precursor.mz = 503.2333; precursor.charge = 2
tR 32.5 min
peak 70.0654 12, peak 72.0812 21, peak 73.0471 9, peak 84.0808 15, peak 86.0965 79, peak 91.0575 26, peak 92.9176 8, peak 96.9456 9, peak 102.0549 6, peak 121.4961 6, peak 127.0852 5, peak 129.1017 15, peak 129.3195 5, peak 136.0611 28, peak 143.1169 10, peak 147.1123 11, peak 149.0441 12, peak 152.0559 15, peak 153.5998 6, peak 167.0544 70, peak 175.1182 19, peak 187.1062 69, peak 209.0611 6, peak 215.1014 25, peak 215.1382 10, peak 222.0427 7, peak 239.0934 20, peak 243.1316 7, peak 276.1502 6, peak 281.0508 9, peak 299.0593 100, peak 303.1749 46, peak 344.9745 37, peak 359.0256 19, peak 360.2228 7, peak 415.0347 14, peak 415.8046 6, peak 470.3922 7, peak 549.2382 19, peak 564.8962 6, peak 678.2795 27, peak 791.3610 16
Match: DVIEMDQR 99%
Mods: none; Mass error: -7.6 ppm; Explained intensity: 39%; Cleavages seen: 5 of 7; Observed mass: 1004.452 Da; Order not shown by the fragments: D1-V2, M5-D6
Assigned peaks:
m/z 72.0812: V immonium
m/z 86.0965: L/I immonium
m/z 102.0549: E immonium
m/z 175.1182: y1
m/z 187.1062: a2
m/z 215.1014: b2
m/z 303.1749: y2
m/z 549.2382: y4
m/z 678.2795: y5
m/z 791.3610: y6

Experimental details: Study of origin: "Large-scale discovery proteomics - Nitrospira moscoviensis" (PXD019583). Organism: Nitrospira moscoviensis. Sample conditions: run type: fraction series; strain: M-1; genome: NZ_CP011801.1; material: cells; medium: NOB mineral salts medium with nitrite; setting: membrane bioreactor, steady state; extract: soluble protein fraction, high pH reversed-phase fractionated; fraction: high pH fraction 1. Digestion protease: trypsin. The mass spectrometer was Q Exactive.